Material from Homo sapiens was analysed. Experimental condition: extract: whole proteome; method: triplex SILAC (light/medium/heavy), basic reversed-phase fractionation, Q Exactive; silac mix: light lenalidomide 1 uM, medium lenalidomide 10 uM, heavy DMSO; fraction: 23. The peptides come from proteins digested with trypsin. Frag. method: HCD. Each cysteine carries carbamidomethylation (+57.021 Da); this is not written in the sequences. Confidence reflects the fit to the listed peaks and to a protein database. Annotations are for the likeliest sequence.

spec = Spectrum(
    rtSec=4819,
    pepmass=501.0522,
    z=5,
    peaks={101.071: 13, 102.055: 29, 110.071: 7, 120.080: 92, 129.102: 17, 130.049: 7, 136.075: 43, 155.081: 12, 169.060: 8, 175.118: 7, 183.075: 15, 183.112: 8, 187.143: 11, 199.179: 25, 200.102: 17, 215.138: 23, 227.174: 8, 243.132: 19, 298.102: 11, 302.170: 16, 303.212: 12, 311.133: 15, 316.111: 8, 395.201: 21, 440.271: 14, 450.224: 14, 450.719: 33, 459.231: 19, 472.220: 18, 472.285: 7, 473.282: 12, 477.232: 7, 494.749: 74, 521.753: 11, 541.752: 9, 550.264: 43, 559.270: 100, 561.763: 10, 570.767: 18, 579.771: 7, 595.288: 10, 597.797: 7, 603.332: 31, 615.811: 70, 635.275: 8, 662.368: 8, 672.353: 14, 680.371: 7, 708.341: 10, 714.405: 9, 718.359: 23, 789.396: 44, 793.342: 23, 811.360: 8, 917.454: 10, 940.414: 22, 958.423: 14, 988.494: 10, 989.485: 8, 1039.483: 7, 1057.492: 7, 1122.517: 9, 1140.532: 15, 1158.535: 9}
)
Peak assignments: imm(Q) 101.071; a(1) 102.055; imm(H) 110.071; imm(F) 120.080; y(1)-H2O 129.102; imm(Y) 136.075; b(2)-H2O 169.060; internal-TL-CO 187.143; internal-LL-CO 199.179; internal-AQ 200.102; internal-TL 215.138; internal-LL 227.174; internal-LE 243.132; b(3)-H2O 298.102; y(4)++ 302.170; y(2) 303.212; b(3) 316.111; y(6)++ 395.201; y(3) 440.271; y(7)-H2O++ 450.224; y(7)-NH3++ 450.719; y(7)++ 459.231; y(8)++ 494.749; y(9)-H2O++ 550.264; y(9)++ 559.270; b(10)-H2O++ 570.767; b(10)++ 579.771; y(4) 603.332; y(10)++ 615.811; y(11)++ 672.353; y(5) 718.359; y(6) 789.396; b(7)-H2O 793.342; b(7) 811.360; y(7) 917.454; b(8)-H2O 940.414; b(8) 958.423; y(8) 988.494; b(9)-H2O 1039.483; b(9) 1057.492; b(10)-H2O 1140.532; b(10) 1158.535
What it could be:
1. EGEYGKFFVTLLEAQADYHRK | 0.99
Formula: C115H169N29O34 | Monoisotopic mass: 2500.2387 Da | Mass error: -5.6 ppm | Share of listed intensity explained: 82% | Source protein: Rho GTPase-activating protein 17 (ARHGAP17, Q68EM7) | Protein's organism: Homo sapiens | Order not shown by the fragments: E1-E3, Y4-F7, R20-K21